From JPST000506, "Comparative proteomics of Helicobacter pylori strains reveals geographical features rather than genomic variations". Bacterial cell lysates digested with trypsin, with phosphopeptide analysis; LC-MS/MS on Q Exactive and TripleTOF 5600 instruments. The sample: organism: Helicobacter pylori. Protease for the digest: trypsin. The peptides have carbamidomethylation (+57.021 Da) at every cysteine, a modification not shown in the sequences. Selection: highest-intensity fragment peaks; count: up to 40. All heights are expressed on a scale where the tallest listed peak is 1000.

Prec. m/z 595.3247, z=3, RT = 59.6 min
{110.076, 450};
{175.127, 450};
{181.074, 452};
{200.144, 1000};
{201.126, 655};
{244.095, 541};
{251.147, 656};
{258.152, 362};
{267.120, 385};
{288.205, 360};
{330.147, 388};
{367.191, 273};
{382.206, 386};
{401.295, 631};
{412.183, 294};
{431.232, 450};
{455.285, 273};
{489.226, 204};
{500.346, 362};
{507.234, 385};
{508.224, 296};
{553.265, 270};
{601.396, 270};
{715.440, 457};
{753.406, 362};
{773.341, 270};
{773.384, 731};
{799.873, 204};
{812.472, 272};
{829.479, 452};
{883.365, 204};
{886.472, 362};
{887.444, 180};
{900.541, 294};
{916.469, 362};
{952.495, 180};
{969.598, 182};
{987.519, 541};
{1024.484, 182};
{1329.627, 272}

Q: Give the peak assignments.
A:
y2 +LR	288.205
y3 +L	401.295
y4 +V	500.346
y5 +T	601.396
y6 +N	715.440
y7 +N	829.479
y8 +A	900.541
y9 +S	987.519
y7-NH3	812.472
a2	200.144
int. GEG	244.095

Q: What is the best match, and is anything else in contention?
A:
1. NIQVGEGVSANNTVLLR	99%